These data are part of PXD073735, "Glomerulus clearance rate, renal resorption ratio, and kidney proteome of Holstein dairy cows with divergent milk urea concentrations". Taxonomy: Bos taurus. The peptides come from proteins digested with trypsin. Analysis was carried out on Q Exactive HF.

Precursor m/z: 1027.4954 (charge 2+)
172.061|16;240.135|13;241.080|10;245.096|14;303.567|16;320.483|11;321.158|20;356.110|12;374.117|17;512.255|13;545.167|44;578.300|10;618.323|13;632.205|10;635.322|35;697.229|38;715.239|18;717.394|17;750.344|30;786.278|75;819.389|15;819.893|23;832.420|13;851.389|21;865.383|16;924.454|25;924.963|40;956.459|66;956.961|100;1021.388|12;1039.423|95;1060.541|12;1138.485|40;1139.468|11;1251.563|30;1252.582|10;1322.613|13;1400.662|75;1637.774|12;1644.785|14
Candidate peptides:
  AAPLGPM[Oxidation]PNEDIDVSNLER: 0.99
Modified residues: oxidation on M7; Calculated mass: 2052.9786 Da; Bond coverage: 10 of 18; From protein: Large ribosomal subunit protein mL38 (MRPL38, Q3ZBF3); Residues: 29-47; Observed mass: 2052.976 Da; Residues whose order the peaks leave open: P6-M7, P8-E10, D11-I12, S15-N16, L17-R19
Fragment assignments: b3 = 240.135 | internal PLGPM[Oxidation] = 512.255 | y5 = 618.323 | y6 = 717.394 | y7 = 832.420 | y15(2+) = 851.389 | y17(2+) = 956.459 | y17(2+) isotope = 956.961 | y9 = 1060.541 | y12 = 1400.662 | b16 = 1637.774 | y14 = 1644.785